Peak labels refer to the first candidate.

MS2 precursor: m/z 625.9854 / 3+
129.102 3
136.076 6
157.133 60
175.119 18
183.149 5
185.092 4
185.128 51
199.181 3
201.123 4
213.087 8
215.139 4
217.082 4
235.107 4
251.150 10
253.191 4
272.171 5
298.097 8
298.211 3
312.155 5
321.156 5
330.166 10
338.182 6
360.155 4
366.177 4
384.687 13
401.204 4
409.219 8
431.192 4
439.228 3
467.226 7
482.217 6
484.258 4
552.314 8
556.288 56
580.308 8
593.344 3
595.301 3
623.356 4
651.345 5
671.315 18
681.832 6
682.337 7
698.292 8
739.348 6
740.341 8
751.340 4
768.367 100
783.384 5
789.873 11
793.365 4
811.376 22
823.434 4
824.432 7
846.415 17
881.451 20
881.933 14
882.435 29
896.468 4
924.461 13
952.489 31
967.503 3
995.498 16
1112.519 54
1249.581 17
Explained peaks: 175.119: y1 +R | 338.182: y2 +Y | 409.219: y3 +A | 556.288: y4 +F | 671.315: y5 +D | 768.367: y6 +P | 384.687: y6++ | 881.451: y7 +L | 952.489: y8 +A | 1112.519: y9 +C[Carbamidomethyl] | 1249.581: y10 +H | 681.832: y11++ +L | 739.348: y12++ +D | 789.873: y13++ +T | 846.415: y14++ +L | 881.933: y15++ +A | 185.128: b2 +LA | 298.211: b3 +L | 924.461: b8 | 995.498: b9 +A | 321.156: y2-NH3 | 751.340: y6-NH3 | 157.133: a2 | 896.468: a8 | 967.503: a9 | 185.092: internal PD-CO | 213.087: internal PD | 215.139: internal LT | 217.082: internal TD | 235.107: internal AY | 251.150: internal LH | 298.097: internal HC[Carbamidomethyl] | 312.155: internal LTD-H2O | 330.166: internal LTD | 360.155: internal PDF | 366.177: internal DLH | 401.204: internal ALTD | 431.192: internal PDFA | 467.226: internal TDLH | 482.217: internal LHC[Carbamidomethyl]A | 136.076: imm(Y) | 682.337: y11++ 13C
First choice: LALTDLHC[Carbamidomethyl]ALPDFAYR
Estimated confidence: very high
Also possible: none
Share of listed intensity explained: 81%
Bonds covered: 15 of 15
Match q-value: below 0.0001
Source protein: Isopentenyl-diphosphate Delta-isomerase (idi, Q0RBQ7)
Species: Frankia alni
Precursor neutral mass: 1874.934 Da
Order not shown by the fragments: none

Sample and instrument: The sample originates from Frankia alni ACN14a. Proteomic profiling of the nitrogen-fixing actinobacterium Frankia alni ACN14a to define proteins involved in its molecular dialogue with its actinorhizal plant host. Sample details: strain: ACN14a. Protease: trypsin. Mass spectrometer: Q Exactive.